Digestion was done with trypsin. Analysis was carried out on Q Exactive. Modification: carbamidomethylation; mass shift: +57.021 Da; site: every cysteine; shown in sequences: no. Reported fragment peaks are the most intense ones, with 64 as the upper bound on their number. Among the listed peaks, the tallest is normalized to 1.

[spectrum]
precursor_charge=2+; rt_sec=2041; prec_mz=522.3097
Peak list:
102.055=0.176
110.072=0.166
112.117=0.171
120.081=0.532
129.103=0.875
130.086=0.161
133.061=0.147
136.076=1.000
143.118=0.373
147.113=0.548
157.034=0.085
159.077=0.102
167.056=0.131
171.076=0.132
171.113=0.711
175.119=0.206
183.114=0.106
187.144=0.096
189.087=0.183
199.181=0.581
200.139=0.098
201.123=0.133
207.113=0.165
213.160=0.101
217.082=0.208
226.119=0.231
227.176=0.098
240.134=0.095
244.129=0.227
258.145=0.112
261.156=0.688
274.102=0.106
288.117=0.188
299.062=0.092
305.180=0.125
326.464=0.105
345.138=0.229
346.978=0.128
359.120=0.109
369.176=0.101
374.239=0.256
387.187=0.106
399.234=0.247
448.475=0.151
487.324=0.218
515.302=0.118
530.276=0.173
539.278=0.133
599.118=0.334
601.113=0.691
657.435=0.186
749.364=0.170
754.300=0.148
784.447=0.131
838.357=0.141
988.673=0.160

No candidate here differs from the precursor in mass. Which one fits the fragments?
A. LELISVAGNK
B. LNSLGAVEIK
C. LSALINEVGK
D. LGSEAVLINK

D, peptide LGSEAVLINK.

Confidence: 99%
Matched peaks: y1-H2O = 129.103, b2 = 171.113, y2 = 261.156, y1 = 147.113, a2 = 143.118, y3 = 374.239, int. GSEA = 345.138, y2-NH3 = 244.129, y4 = 487.324, int. SEA = 288.117, y6 = 657.435, imm E = 102.055, y1-NH3 = 130.086, b6-H2O = 539.278, b3 = 258.145, b4 = 387.187, int. GSE = 274.102, b4-H2O = 369.176, b3-H2O = 240.134